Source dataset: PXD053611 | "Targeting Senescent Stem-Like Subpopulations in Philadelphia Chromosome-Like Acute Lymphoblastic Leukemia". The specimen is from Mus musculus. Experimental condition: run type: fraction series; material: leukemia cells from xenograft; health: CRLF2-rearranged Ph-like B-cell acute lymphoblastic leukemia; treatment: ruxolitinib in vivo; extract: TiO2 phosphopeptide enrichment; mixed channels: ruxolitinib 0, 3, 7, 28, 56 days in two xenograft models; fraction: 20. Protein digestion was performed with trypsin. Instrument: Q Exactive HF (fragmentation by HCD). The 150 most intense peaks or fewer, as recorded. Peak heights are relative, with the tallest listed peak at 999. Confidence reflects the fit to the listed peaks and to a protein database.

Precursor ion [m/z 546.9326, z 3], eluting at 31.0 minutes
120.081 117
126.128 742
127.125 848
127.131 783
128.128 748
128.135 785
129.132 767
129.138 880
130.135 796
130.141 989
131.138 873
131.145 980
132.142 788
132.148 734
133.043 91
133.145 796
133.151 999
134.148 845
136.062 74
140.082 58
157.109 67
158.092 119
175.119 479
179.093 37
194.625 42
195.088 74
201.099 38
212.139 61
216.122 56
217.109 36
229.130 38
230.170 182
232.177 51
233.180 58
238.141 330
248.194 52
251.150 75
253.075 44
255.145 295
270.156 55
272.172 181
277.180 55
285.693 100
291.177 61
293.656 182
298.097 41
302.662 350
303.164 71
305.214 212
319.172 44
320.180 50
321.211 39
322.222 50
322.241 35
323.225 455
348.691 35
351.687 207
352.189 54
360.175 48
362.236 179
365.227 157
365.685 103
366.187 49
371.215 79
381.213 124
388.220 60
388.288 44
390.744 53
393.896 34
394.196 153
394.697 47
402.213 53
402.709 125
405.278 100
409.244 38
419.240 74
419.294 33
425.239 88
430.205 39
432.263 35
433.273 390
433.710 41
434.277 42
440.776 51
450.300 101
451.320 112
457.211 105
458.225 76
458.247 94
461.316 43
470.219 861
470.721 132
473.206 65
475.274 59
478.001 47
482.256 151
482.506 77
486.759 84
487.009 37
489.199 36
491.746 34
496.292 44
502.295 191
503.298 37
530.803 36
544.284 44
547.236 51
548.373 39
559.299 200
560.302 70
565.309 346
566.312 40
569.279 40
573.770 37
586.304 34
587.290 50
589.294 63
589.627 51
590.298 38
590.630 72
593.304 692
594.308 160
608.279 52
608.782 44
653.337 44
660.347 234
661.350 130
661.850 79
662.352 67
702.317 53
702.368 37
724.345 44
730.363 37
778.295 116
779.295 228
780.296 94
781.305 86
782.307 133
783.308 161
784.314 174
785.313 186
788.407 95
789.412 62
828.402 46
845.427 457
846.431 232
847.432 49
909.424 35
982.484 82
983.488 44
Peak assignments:
120.08  imm F
126.13  reporter
127.13  reporter
127.13  reporter
128.13  reporter
128.14  reporter
129.13  reporter
129.14  reporter
130.14  reporter
130.14  reporter
131.14  reporter
131.15  reporter
132.14  reporter
132.15  reporter
133.04  imm C(cam)
133.15  reporter
133.15  reporter
134.15  reporter
157.11  y1-H2O
158.09  y1-NH3
175.12  y1
255.15  y2-NH3
272.17  y2
305.21  whole tag
362.24  b1
365.69  b4(2+)
366.19  b4(2+) 13C
394.20  b5(2+)
394.70  b5(2+) 13C
402.21  y3-NH3
405.28  a2
419.24  y3
433.27  b2
434.28  b2 13C
458.23  b6(2+)
559.30  y5-CH4SO
560.30  y5-CH4SO 13C
565.31  a3
566.31  a3 13C
593.30  b3
594.31  b3 13C
660.35  y6-CH4SO
661.35  y6-CH4SO 13C
662.35  y6-CH4SO 13C2
702.37  a4
724.35  y6
730.36  b4
788.41  y7-CH4SO
789.41  y7-CH4SO 13C
845.43  y8-CH4SO
846.43  y8-CH4SO 13C
847.43  y8-CH4SO 13C2
909.42  y8
982.48  y9-CH4SO
983.49  y9-CH4SO 13C
Putative IDs:
  (tmtpro)-GAC(cam)HGQTGM(ox)FPR (confidence 99%)
Modifications: a TMTpro tag on the N-terminus, carbamidomethylation on C3 and oxidation on M9
Molecular formula: C62[13C]7H108N20[15N]2O20S2
Error: +2.0 ppm
Share of listed intensity explained: 69%
Bonds covered: 9 of 11
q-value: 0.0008
Precursor neutral mass: 1637.776 Da